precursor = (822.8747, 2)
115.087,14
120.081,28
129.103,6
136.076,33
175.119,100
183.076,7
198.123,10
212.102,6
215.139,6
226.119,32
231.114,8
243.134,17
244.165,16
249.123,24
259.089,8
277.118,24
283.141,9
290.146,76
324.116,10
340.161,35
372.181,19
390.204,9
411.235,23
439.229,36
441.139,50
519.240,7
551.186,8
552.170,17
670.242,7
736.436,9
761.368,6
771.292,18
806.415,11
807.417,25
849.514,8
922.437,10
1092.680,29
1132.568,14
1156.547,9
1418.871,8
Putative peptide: EFLEELLTTQC[Trioxidation]DR, probability 0.90
Modified residues: trioxidation on C11; Calculated mass: 1643.7349 Da; Intensity explained: 50%; Bonds covered: 9 of 12; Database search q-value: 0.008; Neutral mass: 1643.735 Da; Order not fixed by the main ion series: E1-F2, E5-L6, T9-Q10
Peak labels: [(175.119, "y1"), (290.146, "y2"), (441.139, "y3"), (120.081, "imm F"), (249.123, "a2"), (277.118, "b2"), (771.292, "y6"), (243.134, "int LE"), (552.170, "y4-NH3"), (390.204, "b3"), (551.186, "y4-H2O"), (519.240, "b4"), (670.242, "y5"), (215.139, "int LT"), (761.368, "b6")]

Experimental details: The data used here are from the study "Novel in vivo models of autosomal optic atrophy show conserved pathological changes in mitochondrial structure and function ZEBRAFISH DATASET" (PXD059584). The specimen is from Danio rerio. The sample: material: larval heads. Proteolytic enzyme: trypsin. Acquisition was done on Q Exactive. Charge deconvolution was applied to those fragments whose charge was readable.